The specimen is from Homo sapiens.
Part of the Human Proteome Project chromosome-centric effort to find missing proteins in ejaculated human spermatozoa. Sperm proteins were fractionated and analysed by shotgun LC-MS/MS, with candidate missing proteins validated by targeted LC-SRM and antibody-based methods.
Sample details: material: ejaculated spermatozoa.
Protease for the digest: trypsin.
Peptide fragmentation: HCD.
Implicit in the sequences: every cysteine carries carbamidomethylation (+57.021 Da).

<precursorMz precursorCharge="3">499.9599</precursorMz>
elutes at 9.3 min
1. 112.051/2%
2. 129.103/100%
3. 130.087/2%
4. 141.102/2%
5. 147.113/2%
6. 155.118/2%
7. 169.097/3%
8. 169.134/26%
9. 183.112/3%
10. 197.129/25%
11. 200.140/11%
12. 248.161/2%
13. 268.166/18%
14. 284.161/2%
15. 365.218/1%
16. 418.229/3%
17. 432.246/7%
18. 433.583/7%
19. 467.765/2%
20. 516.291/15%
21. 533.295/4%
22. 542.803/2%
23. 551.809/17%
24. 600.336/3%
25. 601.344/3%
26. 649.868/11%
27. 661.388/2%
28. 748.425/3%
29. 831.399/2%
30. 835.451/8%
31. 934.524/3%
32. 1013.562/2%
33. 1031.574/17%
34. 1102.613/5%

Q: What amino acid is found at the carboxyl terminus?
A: Lysine, symbol K.

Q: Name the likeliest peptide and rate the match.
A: AKPVAPVSSKTPSTK
Reliability: confident, 99%
Not ruled out: nothing close

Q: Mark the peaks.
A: 129.103: y1-H2O, 268.166: int PVA, 551.809: y11++, 1031.574: y10, 516.291: y10++, 200.140: b2, 649.868: y13++, 835.451: y8, 432.246: y4, 433.583: y13+++, 1102.613: y11, 533.295: y5, 748.425: y7, 934.524: y9, 183.112: b2-NH3, 601.344: y12++, 418.229: y8++, 600.336: int PVSSKT, 147.113: y1, 248.161: y2, 284.161: int PVS, 467.765: y9++, 1013.562: y10-H2O, 130.087: y1-NH3, 542.803: y11-H2O++, 661.388: y6, 365.218: int PVAP